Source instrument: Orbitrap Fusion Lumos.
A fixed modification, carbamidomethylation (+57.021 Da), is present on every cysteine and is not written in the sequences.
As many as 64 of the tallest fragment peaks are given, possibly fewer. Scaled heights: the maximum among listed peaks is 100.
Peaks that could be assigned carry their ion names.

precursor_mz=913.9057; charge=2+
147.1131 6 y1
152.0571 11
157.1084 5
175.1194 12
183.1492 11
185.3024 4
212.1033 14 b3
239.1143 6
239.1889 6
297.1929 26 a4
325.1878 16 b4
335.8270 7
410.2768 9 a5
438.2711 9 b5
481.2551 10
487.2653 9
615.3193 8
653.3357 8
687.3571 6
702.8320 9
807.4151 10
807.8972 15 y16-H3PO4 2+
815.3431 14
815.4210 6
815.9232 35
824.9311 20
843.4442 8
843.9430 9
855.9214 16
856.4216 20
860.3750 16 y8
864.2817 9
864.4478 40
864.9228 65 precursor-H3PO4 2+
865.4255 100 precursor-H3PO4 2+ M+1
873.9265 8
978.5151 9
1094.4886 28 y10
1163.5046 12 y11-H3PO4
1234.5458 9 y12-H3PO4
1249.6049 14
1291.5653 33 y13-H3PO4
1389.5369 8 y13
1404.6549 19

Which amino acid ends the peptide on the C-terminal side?
K, that is, lysine.

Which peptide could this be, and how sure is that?
GGPILGAS[Phospho]PHHSSSGEEK, 99%